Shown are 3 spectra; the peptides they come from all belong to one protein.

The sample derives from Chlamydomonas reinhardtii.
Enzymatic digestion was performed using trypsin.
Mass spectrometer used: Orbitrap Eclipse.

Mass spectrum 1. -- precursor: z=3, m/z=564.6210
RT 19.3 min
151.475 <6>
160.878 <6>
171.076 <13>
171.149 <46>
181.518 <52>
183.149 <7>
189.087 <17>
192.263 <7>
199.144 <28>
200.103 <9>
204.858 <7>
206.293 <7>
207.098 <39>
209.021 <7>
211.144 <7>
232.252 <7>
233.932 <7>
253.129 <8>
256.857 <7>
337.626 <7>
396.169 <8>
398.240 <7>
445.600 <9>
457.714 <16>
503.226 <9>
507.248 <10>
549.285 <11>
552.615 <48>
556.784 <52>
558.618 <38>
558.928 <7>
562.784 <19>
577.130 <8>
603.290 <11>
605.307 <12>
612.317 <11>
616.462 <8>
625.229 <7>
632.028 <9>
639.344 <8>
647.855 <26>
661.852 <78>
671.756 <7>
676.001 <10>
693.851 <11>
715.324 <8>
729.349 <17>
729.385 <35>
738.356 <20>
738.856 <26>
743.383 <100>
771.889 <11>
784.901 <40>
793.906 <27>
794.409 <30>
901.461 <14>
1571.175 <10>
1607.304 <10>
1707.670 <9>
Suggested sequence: VVAQAGTHHPNPLYTS (confidence 0.99)
Marked peaks:
mz,ion
171.149,a2
183.149,internal PL-CO
189.087,y2-H2O
199.144,b2
200.103,internal AQ
207.098,y2
211.144,internal PL
398.240,b4
556.784,b11++
558.618,precursor-H2O+++
603.290,y11-H2O++
605.307,b12++
661.852,b13++
738.356,y14-H2O++
738.856,y14-H2O++ isotope
743.383,b14++
784.901,b15-H2O++
793.906,b15++
794.409,b15++ isotope
901.461,b9

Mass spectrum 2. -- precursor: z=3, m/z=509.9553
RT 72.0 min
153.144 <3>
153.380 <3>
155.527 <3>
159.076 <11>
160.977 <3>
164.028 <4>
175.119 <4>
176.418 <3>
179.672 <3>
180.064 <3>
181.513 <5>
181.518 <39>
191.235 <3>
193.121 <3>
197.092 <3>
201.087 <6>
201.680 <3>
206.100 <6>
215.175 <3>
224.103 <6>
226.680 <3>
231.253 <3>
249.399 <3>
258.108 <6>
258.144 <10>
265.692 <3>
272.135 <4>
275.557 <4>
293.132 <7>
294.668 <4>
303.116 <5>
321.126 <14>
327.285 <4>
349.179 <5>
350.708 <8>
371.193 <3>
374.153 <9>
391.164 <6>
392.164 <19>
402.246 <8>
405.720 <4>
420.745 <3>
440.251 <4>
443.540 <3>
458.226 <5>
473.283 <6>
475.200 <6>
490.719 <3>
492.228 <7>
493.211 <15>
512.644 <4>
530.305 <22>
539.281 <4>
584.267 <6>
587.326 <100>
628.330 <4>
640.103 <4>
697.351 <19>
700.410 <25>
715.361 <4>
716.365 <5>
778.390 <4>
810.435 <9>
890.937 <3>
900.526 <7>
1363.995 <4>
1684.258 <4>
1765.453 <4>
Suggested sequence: SAVAEGLSLLGGALNR (confidence 0.99)
Marked peaks:
mz,ion
159.076,b2
175.119,y1
201.087,internal AE
258.108,internal AEG
258.144,b3
272.135,y2-NH3
350.708,y7++
371.193,internal AVAE
402.246,y3
458.226,b5
473.283,y4
530.305,y5
587.326,y6
628.330,b7
697.351,b8-H2O
700.410,y7
715.361,b8
810.435,b9-H2O
900.526,y9

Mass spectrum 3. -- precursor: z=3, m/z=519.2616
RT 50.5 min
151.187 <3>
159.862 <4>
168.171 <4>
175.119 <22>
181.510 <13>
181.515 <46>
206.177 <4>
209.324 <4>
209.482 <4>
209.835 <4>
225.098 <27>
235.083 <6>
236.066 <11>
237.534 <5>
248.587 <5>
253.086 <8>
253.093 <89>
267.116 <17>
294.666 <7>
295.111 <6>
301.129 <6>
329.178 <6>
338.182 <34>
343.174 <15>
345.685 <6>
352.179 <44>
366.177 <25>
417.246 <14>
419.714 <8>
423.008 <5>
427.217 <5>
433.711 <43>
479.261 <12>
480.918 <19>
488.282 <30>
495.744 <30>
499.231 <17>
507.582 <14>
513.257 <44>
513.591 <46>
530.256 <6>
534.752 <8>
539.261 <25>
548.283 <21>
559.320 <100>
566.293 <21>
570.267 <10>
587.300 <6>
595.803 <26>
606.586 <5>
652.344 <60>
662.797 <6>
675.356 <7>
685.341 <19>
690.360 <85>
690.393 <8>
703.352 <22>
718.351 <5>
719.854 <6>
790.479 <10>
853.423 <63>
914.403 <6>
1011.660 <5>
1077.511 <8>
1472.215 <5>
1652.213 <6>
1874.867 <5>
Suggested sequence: DHLLSHYMAALER (confidence 0.99)
Marked peaks:
mz,ion
175.119,y1
225.098,a2
235.083,b2-H2O
253.093,b2
267.116,internal YM-CO
295.111,internal YM
301.129,internal HY
338.182,a3
343.174,b6-H2O++
345.685,y6++
352.179,b6++
366.177,b3
417.246,y3
427.217,y7++
433.711,b7++
479.261,b4
480.918,y12+++
488.282,y4
495.744,y8++
499.231,b8++
513.257,precursor-H2O+++
513.591,precursor-H2O+++ isotope
530.256,y9-H2O++
534.752,b9++
539.261,y9++
548.283,b5-H2O
559.320,y5
566.293,b5
570.267,b10++
595.803,y10++
652.344,y11++
675.356,a6
685.341,b6-H2O
690.360,y6
703.352,b6
853.423,y7
1077.511,y9

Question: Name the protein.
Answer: Fungal lipase-type domain-containing protein (CHLRE_14g622800v5, A0A2K3CY29).

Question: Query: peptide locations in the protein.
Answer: SAVAEGLSLLGGALNR (489-504), DHLLSHYMAALER (936-948), VVAQAGTHHPNPLYTS (949-964).

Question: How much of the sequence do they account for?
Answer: 45 of 964 residues, which is 5%.